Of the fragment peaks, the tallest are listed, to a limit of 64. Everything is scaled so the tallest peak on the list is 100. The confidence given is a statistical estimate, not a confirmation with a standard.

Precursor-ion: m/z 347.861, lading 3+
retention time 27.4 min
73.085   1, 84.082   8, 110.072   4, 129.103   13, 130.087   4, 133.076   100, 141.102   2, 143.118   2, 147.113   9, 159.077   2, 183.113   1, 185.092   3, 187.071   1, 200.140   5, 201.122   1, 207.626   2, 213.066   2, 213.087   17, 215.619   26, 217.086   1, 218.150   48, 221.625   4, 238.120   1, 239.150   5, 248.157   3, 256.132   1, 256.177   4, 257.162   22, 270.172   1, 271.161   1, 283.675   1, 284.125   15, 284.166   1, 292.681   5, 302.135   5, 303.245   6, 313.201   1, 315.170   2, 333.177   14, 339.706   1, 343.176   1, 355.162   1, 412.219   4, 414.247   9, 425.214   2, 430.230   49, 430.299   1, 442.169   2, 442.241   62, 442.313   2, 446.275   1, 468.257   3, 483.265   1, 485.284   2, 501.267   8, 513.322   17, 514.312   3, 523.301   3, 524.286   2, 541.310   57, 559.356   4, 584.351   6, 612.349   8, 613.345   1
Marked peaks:
147.11: y(1) +K
218.15: y(2) +A
333.18: y(3) +D
430.23: y(4) +P
215.62: y(4)++
501.27: y(5) +A
256.18: b(2) +VR
313.20: b(3) +G
442.24: b(4) +E
221.63: b(4)++
541.31: b(5) +V
271.16: b(5)++
612.35: b(6) +A
129.10: y(1)-H2O
130.09: y(1)-NH3
200.14: y(2)-H2O
201.12: y(2)-NH3
315.17: y(3)-H2O
412.22: y(4)-H2O
239.15: b(2)-NH3
425.21: b(4)-NH3
523.30: b(5)-H2O
524.29: b(5)-NH3
414.25: a(4)
584.35: a(6)
159.08: int GE-CO
185.09: int PD-CO
187.07: int GE
213.09: int PD
284.13: int APD
343.18: int RGE
355.16: int APDA
84.08: K-NH3 immonium
Peptide: VRGEVAPDAK
Assignment confidence: 99%
Mods: none | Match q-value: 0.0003 | Neutral mass: 1040.561 Da | Stretches of unproven order: V1-R2

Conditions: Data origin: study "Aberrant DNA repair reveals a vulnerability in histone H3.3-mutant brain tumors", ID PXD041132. This sample is of Homo sapiens origin. The sample: strain: U2OS; material: cells (histone gel bands from total extract). Proteolytic enzyme: trypsin. Fragmentation by HCD; spectra measured on Q Exactive HF.